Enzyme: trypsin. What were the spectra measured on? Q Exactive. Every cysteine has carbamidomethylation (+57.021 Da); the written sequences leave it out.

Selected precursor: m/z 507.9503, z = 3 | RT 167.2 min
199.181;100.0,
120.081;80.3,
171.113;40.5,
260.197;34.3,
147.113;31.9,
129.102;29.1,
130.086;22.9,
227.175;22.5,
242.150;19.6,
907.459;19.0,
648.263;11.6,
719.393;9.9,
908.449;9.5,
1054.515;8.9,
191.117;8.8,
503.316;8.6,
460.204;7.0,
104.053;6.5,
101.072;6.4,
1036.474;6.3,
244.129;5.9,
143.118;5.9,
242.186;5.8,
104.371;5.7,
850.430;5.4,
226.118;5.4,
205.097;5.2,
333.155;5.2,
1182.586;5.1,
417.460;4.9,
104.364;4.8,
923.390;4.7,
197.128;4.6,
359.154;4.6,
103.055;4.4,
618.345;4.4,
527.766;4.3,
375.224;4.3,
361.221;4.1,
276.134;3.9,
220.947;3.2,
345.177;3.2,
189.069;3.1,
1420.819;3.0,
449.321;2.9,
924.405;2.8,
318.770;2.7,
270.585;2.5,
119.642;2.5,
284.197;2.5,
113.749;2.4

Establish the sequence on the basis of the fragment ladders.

Precursor neutral mass is 1520.829 Da (m/z 507.9503, charge state 3+).

Here is the y series, read from the C-terminus and starting from water plus a proton (19.018):
y1 147.113: +128.095 = K
y2 260.197: +113.084 = L/I
y3 375.224: +115.027 = D
y4 503.316: +128.092 = K
y5 618.345: +115.029 = D
y6 719.393: +101.048 = T
y7 850.430: +131.037 = M
y8 907.459: +57.029 = G
y9 1054.515: +147.056 = F
y? 1182.586: +128.071 = a gap that may be Q, or A + G (this step gives no order)
Gap from the last y ion to MH+: 339.25 = unidentified residues

Together the steps give <gap 339.25><gap 128.071>FGMTDKDLK, with each open stretch written as its mass. L stands for leucine or isoleucine, which have the same mass.

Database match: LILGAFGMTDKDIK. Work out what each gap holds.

The gap of 339.25 is LIL, calculated 339.252.
The gap of 128.071 is GA, calculated 128.059.
The peptide's calculated mass is 1520.827 Da.

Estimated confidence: confident
Identified fragments: {"imm(M)": 104.05, "imm(F)": 120.08, "y(1)-H2O": 129.10, "y(1)-NH3": 130.09, "internal-LG-CO": 143.12, "y(1)": 147.11, "internal-LG": 171.11, "internal-GM": 189.07, "a(2)": 199.18, "internal-FG": 205.10, "b(2)": 227.18, "internal-LGA": 242.15, "y(2)-H2O": 242.19, "internal-DK": 244.13, "y(2)": 260.20, "internal-GAF": 276.13, "internal-ILG": 284.20, "internal-GAFG": 333.16, "internal-TDK": 345.18, "internal-DKD": 359.15, "y(3)": 375.22, "internal-TDKD": 460.20, "y(4)": 503.32, "y(9)^2": 527.77, "y(5)": 618.35, "y(6)": 719.39, "y(7)": 850.43, "y(8)": 907.46, "y(9)": 1054.52, "y(11)": 1182.59}